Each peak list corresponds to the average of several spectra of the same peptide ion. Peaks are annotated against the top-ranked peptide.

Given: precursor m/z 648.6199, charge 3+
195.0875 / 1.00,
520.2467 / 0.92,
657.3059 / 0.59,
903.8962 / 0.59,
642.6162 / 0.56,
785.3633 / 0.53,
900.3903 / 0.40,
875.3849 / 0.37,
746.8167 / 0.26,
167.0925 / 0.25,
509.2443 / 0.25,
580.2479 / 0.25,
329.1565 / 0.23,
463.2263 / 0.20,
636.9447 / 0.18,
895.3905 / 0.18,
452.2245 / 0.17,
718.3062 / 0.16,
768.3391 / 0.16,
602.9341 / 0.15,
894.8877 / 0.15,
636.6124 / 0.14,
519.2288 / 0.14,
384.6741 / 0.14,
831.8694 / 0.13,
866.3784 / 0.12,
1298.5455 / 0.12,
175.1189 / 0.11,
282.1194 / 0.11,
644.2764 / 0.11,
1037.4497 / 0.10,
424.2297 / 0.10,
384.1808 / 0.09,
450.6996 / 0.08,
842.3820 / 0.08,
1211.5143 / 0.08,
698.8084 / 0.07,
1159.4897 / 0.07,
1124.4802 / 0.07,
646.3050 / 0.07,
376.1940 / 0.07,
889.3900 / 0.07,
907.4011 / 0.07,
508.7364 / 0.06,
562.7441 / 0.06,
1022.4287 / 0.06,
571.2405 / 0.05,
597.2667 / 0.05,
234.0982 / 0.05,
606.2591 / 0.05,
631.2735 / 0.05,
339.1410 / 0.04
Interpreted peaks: a2 at 167.0925, y1 at 175.1189, b2 at 195.0875, b3 at 282.1194, y7 2+ at 329.1565, b4 at 339.1410, y4 at 376.1940, y8-H2O 2+ at 384.1808, y8-NH3 2+ at 384.6741, a5 at 424.2297, y9 2+ at 450.6996, b5 at 452.2245, y5 at 463.2263, b6 at 509.2443, y10 2+ at 519.2288, y6 at 520.2467, y11 2+ at 562.7441, b12-H2O 2+ at 571.2405, b12 2+ at 580.2479, y19 3+ at 602.9341, y12 2+ at 606.2591, prec-H2O 3+ at 642.6162, b13 2+ at 644.2764, b7 at 646.3050, y7 at 657.3059, y14 2+ at 718.3062, y15 2+ at 746.8167, y8-NH3 at 768.3391, y8 at 785.3633, y17 2+ at 831.8694, y18-H2O 2+ at 866.3784, y18 2+ at 875.3849, b10-H2O at 889.3900, y19-H2O 2+ at 894.8877, y19-NH3 2+ at 895.3905, y9 at 900.3903, y19 2+ at 903.8962, b10 at 907.4011, y10 at 1037.4497, y11 at 1124.4802, b12 at 1159.4897, y12 at 1211.5143, y13 at 1298.5455
Sequence: HGSGLGHSSSHDQHGSGSGR - 0.99
Cleavages seen: 17 of 19 | Order taken from the database: G17-G19

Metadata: The biological source of the sample is Homo sapiens. Fragmentation = HCD.